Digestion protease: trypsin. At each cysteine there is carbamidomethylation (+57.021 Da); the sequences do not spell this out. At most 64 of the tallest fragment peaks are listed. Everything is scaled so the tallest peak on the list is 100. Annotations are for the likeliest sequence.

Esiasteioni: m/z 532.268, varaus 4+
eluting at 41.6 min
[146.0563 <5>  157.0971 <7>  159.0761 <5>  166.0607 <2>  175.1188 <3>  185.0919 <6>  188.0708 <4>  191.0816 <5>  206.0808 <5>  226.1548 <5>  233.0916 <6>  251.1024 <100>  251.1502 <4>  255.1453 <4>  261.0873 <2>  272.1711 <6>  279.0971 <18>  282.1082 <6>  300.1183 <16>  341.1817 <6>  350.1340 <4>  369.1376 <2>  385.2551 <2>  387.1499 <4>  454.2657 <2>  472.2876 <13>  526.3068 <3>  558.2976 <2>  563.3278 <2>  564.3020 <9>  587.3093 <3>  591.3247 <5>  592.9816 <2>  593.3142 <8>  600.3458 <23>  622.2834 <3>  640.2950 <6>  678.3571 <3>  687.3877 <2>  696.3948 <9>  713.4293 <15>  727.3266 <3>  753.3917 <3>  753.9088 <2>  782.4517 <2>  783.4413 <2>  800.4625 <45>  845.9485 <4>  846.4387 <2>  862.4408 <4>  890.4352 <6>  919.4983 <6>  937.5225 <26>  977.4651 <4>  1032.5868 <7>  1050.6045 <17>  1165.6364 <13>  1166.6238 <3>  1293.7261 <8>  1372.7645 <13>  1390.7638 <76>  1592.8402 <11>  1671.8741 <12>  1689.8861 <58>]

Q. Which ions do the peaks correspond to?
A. 175.1188 y1, 272.1711 y2, 385.2551 y3, 472.2876 y4, 600.3458 y5, 713.4293 y6, 800.4625 y7, 937.5225 y8, 1050.6045 y9, 1165.6364 y10, 1293.7261 y11, 1592.8402 y14, 1689.8861 y15, 592.9816 y16^3+, 279.0971 b2, 350.1340 b3, 255.1453 y2-NH3, 782.4517 y7-H2O, 783.4413 y7-NH3, 1032.5868 y9-H2O, 1372.7645 y12-H2O, 1671.8741 y15-H2O, 261.0873 b2-H2O, 251.1024 a2, 157.0971 SP-CO internal, 159.0761 AS internal, 185.0919 SP internal, 226.1548 PK internal, 251.1502 IH internal, 282.1082 PSD-H2O internal, 300.1183 PSD internal, 341.1817 DPK internal, 387.1499 SPSD internal, 454.2657 PKDI internal, 591.3247 PKDIH internal, 640.2950 PSDPKD internal, 678.3571 PKDIHS internal

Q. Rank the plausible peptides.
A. DYASPSDPKDIHSLQSLPR [very high]

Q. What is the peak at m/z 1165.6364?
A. That peak, m/z 1165.6364, is y10: the last 10 residues (DIHSLQSLPR), charge 1+.